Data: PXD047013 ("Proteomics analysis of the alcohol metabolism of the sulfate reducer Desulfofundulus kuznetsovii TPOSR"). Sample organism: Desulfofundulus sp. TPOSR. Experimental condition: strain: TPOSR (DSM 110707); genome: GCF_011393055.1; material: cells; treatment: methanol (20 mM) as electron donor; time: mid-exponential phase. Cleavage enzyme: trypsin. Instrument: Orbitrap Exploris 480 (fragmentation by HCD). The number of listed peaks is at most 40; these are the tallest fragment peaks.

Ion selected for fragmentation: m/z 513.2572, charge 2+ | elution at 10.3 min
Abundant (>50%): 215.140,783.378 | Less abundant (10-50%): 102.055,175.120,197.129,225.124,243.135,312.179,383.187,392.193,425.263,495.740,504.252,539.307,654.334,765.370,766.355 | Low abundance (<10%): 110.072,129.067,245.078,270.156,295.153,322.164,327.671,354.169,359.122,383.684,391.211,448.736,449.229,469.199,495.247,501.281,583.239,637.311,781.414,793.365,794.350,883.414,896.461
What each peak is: 102.055 (a(1)); 110.072 (immonium H); 175.120 (y(1)); 215.140 (a(2)); 225.124 (b(2)-18); 243.135 (b(2)); 245.078 (int ED); 270.156 (y(4)^2); 295.153 (y(2)-17); 312.179 (y(2)); 327.671 (y(5)^2); 354.169 (b(3)-18); 359.122 (int EDN); 383.187 (y(6)-18^2); 383.684 (y(6)-17^2); 392.193 (y(6)^2); 425.263 (y(3)); 448.736 (y(7)^2); 469.199 (b(4)-18); 504.252 (precursor-18^2); 539.307 (y(4)); 583.239 (b(5)-18); 637.311 (y(5)-17); 654.334 (y(5)); 765.370 (y(6)-18); 766.355 (y(6)-17); 783.378 (y(6)); 896.461 (y(7))
Shortlist: {"EIEDNIHR": "confident, 99%"}
Formula: C42H68N14O16 | Bonds covered: 7 of 7 | Measured neutral mass: 1024.500 Da | Residues whose order the peaks leave open: none